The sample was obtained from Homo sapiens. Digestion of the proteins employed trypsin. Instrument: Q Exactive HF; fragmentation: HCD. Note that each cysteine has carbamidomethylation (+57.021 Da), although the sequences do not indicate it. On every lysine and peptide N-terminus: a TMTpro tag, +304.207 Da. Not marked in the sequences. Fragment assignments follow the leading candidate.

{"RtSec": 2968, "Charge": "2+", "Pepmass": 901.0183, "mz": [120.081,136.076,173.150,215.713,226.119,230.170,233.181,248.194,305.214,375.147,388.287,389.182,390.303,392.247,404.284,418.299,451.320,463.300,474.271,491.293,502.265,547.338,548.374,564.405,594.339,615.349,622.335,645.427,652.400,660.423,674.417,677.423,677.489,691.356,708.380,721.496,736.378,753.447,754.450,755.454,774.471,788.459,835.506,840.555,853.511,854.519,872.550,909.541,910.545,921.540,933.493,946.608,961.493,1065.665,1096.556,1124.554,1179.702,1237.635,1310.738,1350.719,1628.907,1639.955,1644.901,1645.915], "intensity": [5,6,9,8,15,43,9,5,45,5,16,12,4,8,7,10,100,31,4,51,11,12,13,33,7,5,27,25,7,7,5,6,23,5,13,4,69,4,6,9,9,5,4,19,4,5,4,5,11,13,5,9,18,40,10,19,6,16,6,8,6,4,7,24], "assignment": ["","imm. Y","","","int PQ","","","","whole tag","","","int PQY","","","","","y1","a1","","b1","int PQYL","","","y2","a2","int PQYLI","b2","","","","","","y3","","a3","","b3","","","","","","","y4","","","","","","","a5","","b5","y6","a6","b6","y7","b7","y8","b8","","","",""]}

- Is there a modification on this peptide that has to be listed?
  Negative.

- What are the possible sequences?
  - WMNPQYLIK - 0.99

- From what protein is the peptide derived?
  Calpain-2 catalytic subunit (CAPN2, P17655), residues 382 to 390.